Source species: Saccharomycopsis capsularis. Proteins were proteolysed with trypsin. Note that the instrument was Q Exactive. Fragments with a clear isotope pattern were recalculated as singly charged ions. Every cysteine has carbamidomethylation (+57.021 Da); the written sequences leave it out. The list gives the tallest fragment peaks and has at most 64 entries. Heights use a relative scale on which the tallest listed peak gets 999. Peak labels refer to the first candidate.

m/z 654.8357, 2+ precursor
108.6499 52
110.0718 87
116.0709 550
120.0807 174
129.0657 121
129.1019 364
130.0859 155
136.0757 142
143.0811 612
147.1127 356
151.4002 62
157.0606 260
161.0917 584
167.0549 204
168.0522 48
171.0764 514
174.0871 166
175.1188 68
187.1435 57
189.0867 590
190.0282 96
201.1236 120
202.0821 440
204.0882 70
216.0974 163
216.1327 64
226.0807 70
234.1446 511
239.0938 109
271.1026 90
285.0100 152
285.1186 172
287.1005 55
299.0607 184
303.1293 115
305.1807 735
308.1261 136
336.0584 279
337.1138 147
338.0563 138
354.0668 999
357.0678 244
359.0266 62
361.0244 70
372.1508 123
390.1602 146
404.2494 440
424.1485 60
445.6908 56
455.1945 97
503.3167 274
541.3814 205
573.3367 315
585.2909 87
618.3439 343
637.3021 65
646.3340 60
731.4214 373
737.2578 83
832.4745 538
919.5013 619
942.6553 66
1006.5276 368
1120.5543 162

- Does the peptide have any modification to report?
  No, none.

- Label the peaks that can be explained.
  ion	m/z
y_1-H2O	129.1019
y_1-NH3	130.0859
y_1	147.1127
a_2	161.0917
b_2-H2O	171.0764
int NS-CO	174.0871
b_2	189.0867
int NS	202.0821
int TN	216.0974
y_2-H2O	216.1327
y_2	234.1446
b_3-H2O	285.1186
b_3	303.1293
y_3	305.1807
b_4-H2O	372.1508
b_4	390.1602
y_4	404.2494
y_5	503.3167
y_6	618.3439
y_7	731.4214
y_8	832.4745
y_9	919.5013
y_10	1006.5276

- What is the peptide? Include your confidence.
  {"STNSSTLDVVASK": "high"}

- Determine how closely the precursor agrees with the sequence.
  The calculated m/z equals 654.8357; accordingly, the error equals 0.0 ppm.

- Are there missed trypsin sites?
  Count: 0.

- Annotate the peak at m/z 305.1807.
  The peak at m/z 305.1807 is y_3: the last 3 residues (ASK), charge 1+.

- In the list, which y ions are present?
  y1, y2, y3, y4, y5, y6, y7, y8, y9 and y10.